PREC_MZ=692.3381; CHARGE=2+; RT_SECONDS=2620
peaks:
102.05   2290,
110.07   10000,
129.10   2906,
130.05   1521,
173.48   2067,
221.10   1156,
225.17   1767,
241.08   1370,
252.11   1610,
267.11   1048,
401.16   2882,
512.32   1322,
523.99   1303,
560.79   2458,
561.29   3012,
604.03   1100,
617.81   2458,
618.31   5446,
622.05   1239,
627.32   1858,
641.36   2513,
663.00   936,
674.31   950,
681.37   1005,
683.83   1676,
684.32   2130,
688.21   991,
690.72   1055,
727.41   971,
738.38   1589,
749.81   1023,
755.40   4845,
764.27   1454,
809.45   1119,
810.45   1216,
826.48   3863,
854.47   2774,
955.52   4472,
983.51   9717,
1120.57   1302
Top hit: RLLEENVEHNM [99%]
Elemental formula: C57H94N18O20S
Precursor mass error: +0.3 ppm
Backbone bonds with an ion: 7 of 10
Organism: Homo sapiens
Precursor neutral mass: 1382.662 Da
Order not fixed by the main ion series: R1-E4
What each peak is: 110.07 -> imm H; 983.51 -> b8; 755.40 -> b6; 955.52 -> a8; 826.48 -> a7; 561.29 -> b9^2 iso1; 401.16 -> y3; 854.47 -> b7; 641.36 -> b5; 560.79 -> b9^2; 617.81 -> b10^2; 102.05 -> imm E; 252.11 -> int. HN; 738.38 -> b6-17; 512.32 -> b4; 1120.57 -> b9; 267.11 -> int. EH; 727.41 -> a6

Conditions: Origin (species): Homo sapiens. Sample conditions: run type: fraction series; strain: SK-N-MC expressing HLA-A*02:01; material: cells; health: Ewing sarcoma; treatment: interferon gamma; dose: 100 IU/mL; time: 24 h; extract: HLA class I peptides (bb7.2 immunoprecipitation); fraction: 6. The spectra come from peptides that were not subjected to protease digestion. These are HCD spectra acquired on Orbitrap Fusion.